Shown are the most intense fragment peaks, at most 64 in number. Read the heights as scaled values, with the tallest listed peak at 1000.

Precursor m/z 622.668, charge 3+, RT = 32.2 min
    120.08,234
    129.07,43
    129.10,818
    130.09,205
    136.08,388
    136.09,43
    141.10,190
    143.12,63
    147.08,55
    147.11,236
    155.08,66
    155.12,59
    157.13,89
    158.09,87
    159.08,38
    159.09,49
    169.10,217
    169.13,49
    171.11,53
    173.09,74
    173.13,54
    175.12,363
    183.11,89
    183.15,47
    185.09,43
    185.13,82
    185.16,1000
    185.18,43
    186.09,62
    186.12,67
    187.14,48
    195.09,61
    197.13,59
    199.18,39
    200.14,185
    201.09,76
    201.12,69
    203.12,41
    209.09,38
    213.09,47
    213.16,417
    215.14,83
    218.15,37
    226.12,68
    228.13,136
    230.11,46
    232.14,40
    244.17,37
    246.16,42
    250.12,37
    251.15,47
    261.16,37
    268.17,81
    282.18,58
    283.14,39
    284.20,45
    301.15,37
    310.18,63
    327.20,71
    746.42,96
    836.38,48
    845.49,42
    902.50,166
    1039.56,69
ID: VIAETGAGQHGVASATVAAR - probable
Modified residues: none; Molecular formula: C78H132N26O27; Calculated mass: 1864.9755 Da; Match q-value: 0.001; Observed mass: 1864.982 Da
Interpreted peaks: {"175.12": "y1", "246.16": "y2", "746.42": "y8", "845.49": "y9", "902.50": "y10", "1039.56": "y11", "213.16": "b2", "284.20": "b3", "158.09": "y1-17", "185.16": "a2", "186.09": "GAG internal", "228.13": "GVA internal", "230.11": "TGA internal"}

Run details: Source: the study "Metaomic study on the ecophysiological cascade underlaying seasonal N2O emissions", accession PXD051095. Sample details: organism: wastewater treatment plant microbial community; extract: total protein, tryptic peptides. Proteins were proteolysed with trypsin. MS2 spectra: HCD, acquired on Q Exactive Plus.